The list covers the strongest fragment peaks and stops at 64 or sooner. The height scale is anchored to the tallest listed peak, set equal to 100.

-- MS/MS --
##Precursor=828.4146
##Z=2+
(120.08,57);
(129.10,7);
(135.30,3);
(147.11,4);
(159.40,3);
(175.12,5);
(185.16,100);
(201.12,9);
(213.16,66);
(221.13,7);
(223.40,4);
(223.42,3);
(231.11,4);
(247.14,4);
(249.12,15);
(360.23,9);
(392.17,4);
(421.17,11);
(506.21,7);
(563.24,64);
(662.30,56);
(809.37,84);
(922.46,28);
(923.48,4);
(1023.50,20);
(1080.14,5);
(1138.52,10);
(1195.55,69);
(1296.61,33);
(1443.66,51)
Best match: LVFTGDTLFVGNC[Carbamidomethyl]GR - high, 99%
PTMs: carbamidomethylation on C13 | Molecular formula: C73H114N20O22S | Monoisotopic mass: 1654.8137 Da | Error: +0.6 ppm | Share of listed intensity explained: 94% | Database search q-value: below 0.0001 | Protein: Beta-lactamase-like protein (gloB, A0A060HLI7) | Measured neutral mass: 1654.815 Da | Order not fixed by the main ion series: L1-V2, C13-G14
Identified fragments:
175.12 → y1
392.17 → y3
506.21 → y4
563.24 → y5
662.30 → y6
809.37 → y7
922.46 → y8
1023.50 → y9
1138.52 → y10
1195.55 → y11
1296.61 → y12
1443.66 → y13
213.16 → b2
360.23 → b3
185.16 → a2
221.13 → internal-FT-28
231.11 → internal-FT-18
247.14 → internal-VF
249.12 → internal-FT
421.17 → internal-FTGD
120.08 → immonium F

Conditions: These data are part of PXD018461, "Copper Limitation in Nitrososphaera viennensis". Species of origin: Nitrososphaera viennensis EN76. Experimental condition: strain: EN76; material: cells; treatment: copper limitation (TETA chelator); time: 13 days; extract: TRIzol protein extract. Protein cleavage by trypsin. The instrument was Q Exactive Plus. Charge deconvolution was applied to those fragments whose charge was readable.